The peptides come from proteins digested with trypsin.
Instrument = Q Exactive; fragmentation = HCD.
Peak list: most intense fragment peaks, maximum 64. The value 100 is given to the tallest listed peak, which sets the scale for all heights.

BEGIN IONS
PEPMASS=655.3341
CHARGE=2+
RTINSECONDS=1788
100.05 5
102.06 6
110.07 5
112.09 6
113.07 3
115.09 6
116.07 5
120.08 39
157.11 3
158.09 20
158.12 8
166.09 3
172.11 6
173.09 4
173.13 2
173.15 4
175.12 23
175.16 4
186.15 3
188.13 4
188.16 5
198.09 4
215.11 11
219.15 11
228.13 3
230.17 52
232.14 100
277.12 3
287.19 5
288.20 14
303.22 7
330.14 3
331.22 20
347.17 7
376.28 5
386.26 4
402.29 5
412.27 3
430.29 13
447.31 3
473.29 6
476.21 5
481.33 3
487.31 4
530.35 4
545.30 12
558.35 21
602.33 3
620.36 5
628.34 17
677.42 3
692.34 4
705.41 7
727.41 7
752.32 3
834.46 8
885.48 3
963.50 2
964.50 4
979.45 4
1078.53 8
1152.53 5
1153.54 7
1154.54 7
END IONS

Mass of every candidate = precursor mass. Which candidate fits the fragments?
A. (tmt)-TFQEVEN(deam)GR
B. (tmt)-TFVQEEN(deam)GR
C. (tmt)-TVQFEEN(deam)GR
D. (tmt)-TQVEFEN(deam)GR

Answer: C
In terms of matched b and y ions, the counts are 9 for A, 10 for B, 13 for C and 11 for D.

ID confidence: 0.99
Peak labels: 102.06 (imm(E)) | 112.09 (imm(R-NH3)) | 120.08 (imm(F)) | 157.11 (y1-H2O) | 158.09 (y1-NH3) | 175.12 (y1) | 215.11 (y2-NH3) | 228.13 (VQ internal) | 230.17 (tag ion) | 232.14 (y2) | 277.12 (FE internal) | 303.22 (a1) | 330.14 (y3-NH3) | 331.22 (b1) | 347.17 (y3) | 402.29 (a2) | 412.27 (b2-H2O) | 430.29 (b2) | 476.21 (y4) | 530.35 (a3) | 558.35 (b3) | 677.42 (a4) | 705.41 (b4) | 752.32 (y6) | 834.46 (b5) | 963.50 (b6) | 979.45 (y8) | 1078.53 (b7)